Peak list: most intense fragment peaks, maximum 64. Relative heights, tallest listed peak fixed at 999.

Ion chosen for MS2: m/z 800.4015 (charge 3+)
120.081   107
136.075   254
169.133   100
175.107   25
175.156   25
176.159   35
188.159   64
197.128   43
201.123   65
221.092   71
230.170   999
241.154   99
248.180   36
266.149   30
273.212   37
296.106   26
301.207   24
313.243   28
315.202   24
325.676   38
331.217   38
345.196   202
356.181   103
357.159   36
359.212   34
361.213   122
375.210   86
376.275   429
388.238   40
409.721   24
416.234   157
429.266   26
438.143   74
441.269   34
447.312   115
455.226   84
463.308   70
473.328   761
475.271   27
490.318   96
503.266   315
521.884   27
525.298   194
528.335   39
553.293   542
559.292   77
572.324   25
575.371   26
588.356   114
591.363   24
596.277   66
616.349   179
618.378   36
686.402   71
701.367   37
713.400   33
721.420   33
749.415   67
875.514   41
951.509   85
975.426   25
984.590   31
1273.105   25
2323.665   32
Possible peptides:
1. [TMT6plex]-EGHPVC[Carbamidomethyl]YNVYGEFQNK[TMT6plex] (99%)
Mods: a TMT 6/10/11-plex tag on the N-terminus, carbamidomethylation on C6 and a TMT 6/10/11-plex tag on K16; Chemical formula: C102[13C]8H161N25[15N]2O31S; Calculated mass: 2398.1782 Da; Mass error: +1.9 ppm; Share of listed intensity explained: 50%; Bond coverage: 10 of 15; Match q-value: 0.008
Peak labels: {"230.170": "whole tag", "553.293": "b3", "376.275": "y1", "136.075": "imm. Y", "525.298": "a3", "416.234": "b2", "120.081": "imm. F", "490.318": "y2", "375.210": "b5²⁺", "951.509": "y6", "455.226": "b6²⁺", "438.143": "C[Carbamidomethyl]YN internal", "749.415": "b5", "388.238": "a2", "325.676": "b4²⁺", "331.217": "a1", "618.378": "y3", "357.159": "PVC[Carbamidomethyl] internal", "359.212": "b1", "721.420": "a5"}

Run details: The proteins had been digested by trypsin. Data were collected with HCD fragmentation on Q Exactive.